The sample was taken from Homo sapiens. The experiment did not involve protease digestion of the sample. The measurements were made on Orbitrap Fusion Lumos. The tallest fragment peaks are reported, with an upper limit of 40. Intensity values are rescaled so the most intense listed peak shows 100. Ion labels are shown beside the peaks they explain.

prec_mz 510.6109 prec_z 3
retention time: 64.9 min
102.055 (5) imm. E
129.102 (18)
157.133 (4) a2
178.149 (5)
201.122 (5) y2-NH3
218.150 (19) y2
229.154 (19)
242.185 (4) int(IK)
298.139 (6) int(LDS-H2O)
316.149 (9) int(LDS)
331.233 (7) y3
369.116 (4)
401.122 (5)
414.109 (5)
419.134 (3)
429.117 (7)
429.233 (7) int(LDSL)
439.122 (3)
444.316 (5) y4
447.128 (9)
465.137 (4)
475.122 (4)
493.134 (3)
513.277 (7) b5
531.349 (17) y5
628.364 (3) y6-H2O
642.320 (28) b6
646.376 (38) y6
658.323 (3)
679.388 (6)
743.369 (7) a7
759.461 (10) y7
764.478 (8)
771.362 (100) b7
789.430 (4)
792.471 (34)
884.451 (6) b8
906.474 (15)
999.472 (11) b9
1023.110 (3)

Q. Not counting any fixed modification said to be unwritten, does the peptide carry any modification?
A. The answer is no.

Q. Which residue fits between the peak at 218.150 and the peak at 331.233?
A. The gap amounts to 113.083; the matching residue is leucine or isoleucine (L/I) at residue mass 113.084.

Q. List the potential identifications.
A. AIRGDEELDSLIKA - high

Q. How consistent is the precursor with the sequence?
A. Against the calculated m/z of 510.6105, the error is +0.8 ppm.

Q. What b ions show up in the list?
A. b5, b6, b7, b8 and b9.